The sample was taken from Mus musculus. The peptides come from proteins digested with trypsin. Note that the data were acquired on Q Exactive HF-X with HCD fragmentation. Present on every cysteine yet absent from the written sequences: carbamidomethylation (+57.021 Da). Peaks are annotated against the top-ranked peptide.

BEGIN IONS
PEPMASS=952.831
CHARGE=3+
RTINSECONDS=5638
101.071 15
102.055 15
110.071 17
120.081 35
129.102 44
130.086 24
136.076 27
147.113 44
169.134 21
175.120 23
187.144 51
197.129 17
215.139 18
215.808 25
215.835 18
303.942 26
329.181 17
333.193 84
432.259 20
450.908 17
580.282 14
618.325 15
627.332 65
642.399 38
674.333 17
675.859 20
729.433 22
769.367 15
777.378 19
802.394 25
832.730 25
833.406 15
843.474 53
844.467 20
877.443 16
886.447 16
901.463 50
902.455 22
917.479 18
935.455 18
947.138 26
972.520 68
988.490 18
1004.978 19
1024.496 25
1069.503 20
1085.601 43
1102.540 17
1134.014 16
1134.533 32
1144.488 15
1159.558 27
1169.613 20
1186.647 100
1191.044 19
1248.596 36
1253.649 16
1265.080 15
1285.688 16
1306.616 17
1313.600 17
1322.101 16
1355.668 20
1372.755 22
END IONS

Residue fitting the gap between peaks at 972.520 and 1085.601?
Here the gap is 113.081, a match for leucine or isoleucine (L/I) with its residue mass of 113.084.

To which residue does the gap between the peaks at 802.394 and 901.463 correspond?
gap=99.069; residue=valine (V); residue mass=99.068

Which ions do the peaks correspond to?
y1 +K 147.113 | y2 +W 333.193 | y3 +V 432.259 | y5 +PL 642.399 | y6 +S 729.433 | y7 +N 843.474 | y8 +E 972.520 | y9 +L 1085.601 | y10 +T 1186.647 | y12 +SV 1372.755 | b6 674.333 | b7 +Q 802.394 | b8 +V 901.463 | b9 +S 988.490 | b10 +N 1102.540 | b11 +G 1159.558 | b11^2 580.282 | b13 +PV 1355.668 | b17^2 886.447 | y1-H2O 129.102 | y1-NH3 130.086 | y10-NH3 1169.613 | b15-H2O^2 777.378 | b17-H2O^2 877.443 | b24-H2O^2 1253.649 | int PV-CO 169.134 | int TL-CO 187.144 | int PV 197.129 | int TL 215.139 | imm(Q) 101.071 | imm(E) 102.055

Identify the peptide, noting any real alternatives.
* KTDLSEQVSNGPVESVTLENSPLVWK (99%)

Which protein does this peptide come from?
Striatin-4 (Strn4, P58404), residues 147 to 172.

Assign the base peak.
m/z 1186.647 = y10; the last 10 residues (TLENSPLVWK), charge 1+.